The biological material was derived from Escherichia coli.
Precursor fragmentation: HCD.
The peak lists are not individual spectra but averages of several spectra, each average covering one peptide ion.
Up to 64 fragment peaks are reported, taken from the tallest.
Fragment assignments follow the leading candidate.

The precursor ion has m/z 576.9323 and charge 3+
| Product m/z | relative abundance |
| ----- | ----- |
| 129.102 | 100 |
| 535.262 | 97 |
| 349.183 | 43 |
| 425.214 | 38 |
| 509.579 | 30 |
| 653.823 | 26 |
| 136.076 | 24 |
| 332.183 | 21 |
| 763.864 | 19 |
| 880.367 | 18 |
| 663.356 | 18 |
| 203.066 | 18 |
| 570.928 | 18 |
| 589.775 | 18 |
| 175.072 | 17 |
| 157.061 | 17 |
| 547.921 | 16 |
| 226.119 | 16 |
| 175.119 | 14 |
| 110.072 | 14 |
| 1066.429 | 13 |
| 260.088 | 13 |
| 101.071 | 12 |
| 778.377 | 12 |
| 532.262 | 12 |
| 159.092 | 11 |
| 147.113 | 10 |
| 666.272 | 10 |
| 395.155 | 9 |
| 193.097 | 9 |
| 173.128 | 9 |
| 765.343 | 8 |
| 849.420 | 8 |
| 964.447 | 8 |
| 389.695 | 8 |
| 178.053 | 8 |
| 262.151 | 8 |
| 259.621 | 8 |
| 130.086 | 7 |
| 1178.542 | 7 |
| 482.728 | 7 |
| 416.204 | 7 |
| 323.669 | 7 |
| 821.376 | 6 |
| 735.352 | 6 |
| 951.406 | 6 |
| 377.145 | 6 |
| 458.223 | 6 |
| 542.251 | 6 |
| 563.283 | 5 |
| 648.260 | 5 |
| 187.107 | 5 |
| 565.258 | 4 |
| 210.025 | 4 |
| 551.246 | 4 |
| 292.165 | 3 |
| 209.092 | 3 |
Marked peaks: 175.119: y1, 262.151: y2, 349.183: y3, 535.262: y4, 663.356: y5, 332.183: y5^2+, 778.377: y6, 389.695: y6^2+, 849.420: y7, 425.214: y7^2+, 964.447: y8, 482.728: y8^2+, 532.262: y9^2+, 1178.542: y10, 589.775: y10^2+, 653.823: y11^2+, 735.352: y12^2+, 763.864: y13^2+, 509.579: y13^3+, 821.376: y14^2+, 547.921: y14^3+, 203.066: b2, 260.088: b3, 551.246: b5, 666.272: b6, 765.343: b7, 880.367: b8, 951.406: b9, 1066.429: b10, 259.621: y4-NH3^2+, 323.669: y5-NH3^2+, 416.204: y7-H2O^2+, 648.260: b6-H2O, 175.072: a2, 570.928: prec-H2O^3+, 292.165: internal YK, 458.223: internal KDVD, 136.076: immonium Y, 159.092: immonium W
Putative peptide: SDGYKDVDADKWSSR (99%)
Molecular formula: C73H109N21O28
Calculated monoisotopic mass: 1727.7751 Da
Explained intensity: 72%
Stretches of unproven order: none